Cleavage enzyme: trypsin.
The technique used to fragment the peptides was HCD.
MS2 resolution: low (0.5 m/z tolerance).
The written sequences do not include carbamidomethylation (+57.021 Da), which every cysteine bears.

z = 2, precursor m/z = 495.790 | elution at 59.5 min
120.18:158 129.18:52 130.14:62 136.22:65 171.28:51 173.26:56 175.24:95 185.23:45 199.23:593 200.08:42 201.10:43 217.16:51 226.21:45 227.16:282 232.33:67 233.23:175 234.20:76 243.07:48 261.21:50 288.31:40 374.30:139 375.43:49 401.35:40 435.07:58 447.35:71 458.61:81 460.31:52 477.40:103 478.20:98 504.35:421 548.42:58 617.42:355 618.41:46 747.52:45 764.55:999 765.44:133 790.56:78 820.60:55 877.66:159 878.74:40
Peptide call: IIFIGNASR (prob. 99%)
Share of listed intensity explained: 69% | Protein's organism: Deinococcus radiodurans | Order not shown by the fragments: N6-S8
Explained peaks: {"120.18": "immonium F", "175.24": "y1", "199.23": "a2", "227.16": "b2", "374.30": "b3", "375.43": "b3 isotope", "447.35": "y4", "504.35": "y5", "617.42": "y6", "618.41": "y6 isotope", "747.52": "y7-NH3", "764.55": "y7", "765.44": "y7 isotope", "877.66": "y8", "878.74": "y8 isotope"}